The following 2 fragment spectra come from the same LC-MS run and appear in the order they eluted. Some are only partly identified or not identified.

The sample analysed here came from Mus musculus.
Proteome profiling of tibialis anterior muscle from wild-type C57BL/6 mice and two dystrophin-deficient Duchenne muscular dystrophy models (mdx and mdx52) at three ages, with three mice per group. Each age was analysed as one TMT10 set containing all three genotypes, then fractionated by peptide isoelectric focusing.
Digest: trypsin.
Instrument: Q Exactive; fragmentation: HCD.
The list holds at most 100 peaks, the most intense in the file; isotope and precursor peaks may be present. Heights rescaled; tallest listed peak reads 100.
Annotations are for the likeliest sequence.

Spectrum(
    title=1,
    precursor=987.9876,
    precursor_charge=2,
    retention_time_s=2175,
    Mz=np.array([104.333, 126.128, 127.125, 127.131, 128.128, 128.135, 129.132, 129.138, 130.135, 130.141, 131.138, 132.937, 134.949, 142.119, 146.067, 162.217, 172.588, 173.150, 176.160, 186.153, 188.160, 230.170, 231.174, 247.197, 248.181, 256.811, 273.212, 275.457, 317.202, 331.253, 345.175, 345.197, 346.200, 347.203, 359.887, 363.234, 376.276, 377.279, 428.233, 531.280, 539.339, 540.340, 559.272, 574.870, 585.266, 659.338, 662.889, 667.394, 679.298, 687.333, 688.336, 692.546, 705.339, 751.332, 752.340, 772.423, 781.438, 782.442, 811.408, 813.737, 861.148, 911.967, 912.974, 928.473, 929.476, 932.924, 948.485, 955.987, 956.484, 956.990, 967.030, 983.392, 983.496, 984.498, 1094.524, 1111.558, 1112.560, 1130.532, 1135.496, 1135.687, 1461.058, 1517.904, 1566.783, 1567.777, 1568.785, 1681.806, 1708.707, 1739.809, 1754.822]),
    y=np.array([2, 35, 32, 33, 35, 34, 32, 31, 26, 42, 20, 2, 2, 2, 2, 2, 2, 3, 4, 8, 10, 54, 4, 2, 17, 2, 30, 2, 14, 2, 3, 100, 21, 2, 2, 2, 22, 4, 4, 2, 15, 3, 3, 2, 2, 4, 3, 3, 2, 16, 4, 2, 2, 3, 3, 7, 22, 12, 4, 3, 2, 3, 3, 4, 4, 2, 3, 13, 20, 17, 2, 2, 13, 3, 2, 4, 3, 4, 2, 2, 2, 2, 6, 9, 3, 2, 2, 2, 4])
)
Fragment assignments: 376.276 = y1 +K[TMT6plex], 539.339 = y2 +Y, 667.394 = y3 +Q, 781.438 = y4 +N, 983.496 = y6 +SD, 1111.558 = y7 +Q, 345.197 = b1 +[TMT6plex]-N[Deamidated], 751.332 = b4 +M[Oxidation]MQ, 1094.524 = y7-NH3, 1566.783 = y11-CH4SO, 428.233 = b2-CH4SO, 559.272 = b3-CH4SO, 687.333 = b4-CH4SO, 928.473 = b6-CH4SO, 1130.532 = b8-CH4SO, 317.202 = a1, 955.987 = prec-CH4SO^2+, 230.170 = tag ion, 126.128 = reporter, 127.125 = reporter, 127.131 = reporter, 128.128 = reporter, 128.135 = reporter, 129.132 = reporter, 129.138 = reporter, 130.135 = reporter, 130.141 = reporter, 131.138 = reporter, 231.174 = tag ion M+1, 346.200 = b1 M+1, 347.203 = b1 M+2, 377.279 = y1 M+1, 540.340 = y2 M+1, 688.336 = b4-CH4SO M+1, 752.340 = b4 M+1, 782.442 = y4 M+1, 929.476 = b6-CH4SO M+1, 956.484 = prec-CH4SO^2+ M+1, 956.990 = prec-CH4SO^2+ M+2, 984.498 = y6 M+1, 1112.560 = y7 M+1, 1567.777 = y11-CH4SO M+1, 1568.785 = y11-CH4SO M+2
Rank 1: [TMT6plex]-N[Deamidated]M[Oxidation]MQIQSDNQYK[TMT6plex] (90%)
Modifications: a TMT 6/10/11-plex tag on the N-terminus, deamidation on N1, oxidation on M2 and a TMT 6/10/11-plex tag on K12 | Molecular formula: C77[13C]8H137N19[15N]2O28S2 | Precursor mass error: +0.7 ppm

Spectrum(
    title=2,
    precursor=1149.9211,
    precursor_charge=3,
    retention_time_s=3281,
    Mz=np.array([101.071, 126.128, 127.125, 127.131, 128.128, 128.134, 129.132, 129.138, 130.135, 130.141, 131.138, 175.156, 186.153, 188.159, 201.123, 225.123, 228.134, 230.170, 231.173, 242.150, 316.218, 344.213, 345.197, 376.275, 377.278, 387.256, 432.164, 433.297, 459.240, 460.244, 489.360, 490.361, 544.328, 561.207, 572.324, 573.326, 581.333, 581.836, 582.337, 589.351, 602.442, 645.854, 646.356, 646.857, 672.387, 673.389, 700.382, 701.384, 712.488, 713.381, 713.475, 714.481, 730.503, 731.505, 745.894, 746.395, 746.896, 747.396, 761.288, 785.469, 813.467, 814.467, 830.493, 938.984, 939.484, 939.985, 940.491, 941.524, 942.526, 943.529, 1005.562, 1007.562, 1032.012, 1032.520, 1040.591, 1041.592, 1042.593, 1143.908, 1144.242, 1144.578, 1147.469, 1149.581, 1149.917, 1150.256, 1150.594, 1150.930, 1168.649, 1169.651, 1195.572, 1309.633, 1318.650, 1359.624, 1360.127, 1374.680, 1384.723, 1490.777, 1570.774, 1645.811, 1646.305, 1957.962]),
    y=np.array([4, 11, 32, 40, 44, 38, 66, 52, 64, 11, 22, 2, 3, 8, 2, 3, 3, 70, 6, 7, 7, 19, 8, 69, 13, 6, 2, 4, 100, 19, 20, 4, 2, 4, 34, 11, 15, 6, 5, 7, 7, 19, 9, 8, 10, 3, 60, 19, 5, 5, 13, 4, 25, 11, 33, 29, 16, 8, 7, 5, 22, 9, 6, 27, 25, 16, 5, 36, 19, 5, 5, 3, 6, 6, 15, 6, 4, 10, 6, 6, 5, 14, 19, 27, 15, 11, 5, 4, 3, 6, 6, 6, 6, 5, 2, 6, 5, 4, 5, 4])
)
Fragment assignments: no assignments
Rank 1: unknown